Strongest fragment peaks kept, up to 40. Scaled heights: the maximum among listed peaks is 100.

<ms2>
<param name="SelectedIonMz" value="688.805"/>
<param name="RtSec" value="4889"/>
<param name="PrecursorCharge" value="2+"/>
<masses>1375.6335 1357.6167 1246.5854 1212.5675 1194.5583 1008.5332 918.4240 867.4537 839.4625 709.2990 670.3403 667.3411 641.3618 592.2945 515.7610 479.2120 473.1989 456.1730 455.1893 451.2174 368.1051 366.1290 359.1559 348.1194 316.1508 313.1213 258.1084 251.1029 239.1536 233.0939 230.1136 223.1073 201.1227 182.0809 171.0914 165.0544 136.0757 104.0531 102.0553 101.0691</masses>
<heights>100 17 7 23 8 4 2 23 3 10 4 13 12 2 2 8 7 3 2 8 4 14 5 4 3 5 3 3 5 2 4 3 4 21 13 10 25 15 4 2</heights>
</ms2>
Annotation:
136.0757	imm. Y
182.0809	y1
104.0531	imm. M
366.1290	b3
479.2120	b4
451.2174	a4
473.1989	internal-NTQE
313.1213	y2
359.1559	internal-TQE
348.1194	b3-H2O
102.0553	imm. E
316.1508	internal-SDI
223.1073	a2
251.1029	b2
592.2945	b5
918.4240	b8-NH3
233.0939	b2-H2O
Interpretation: YSDIINTQEMY
How sure: 99%
Chemical formula: C60H89N13O22S | Intensity explained: 32% | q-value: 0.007 | Protein: Amyloid-beta A4 precursor protein-binding family A member 2 (APBA2, Q99767) | Position in protein: 543-553 | Taxon: Homo sapiens | Observed mass: 1375.595 Da | Order not fixed by the main ion series: Y1-S2, N6-E9

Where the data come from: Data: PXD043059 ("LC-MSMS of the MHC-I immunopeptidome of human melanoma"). The sample analysed here came from Homo sapiens. Sample details: extract: MHC class I immunoprecipitated peptides. No protease was used to prepare these peptides. Note that the instrument was orbitrap.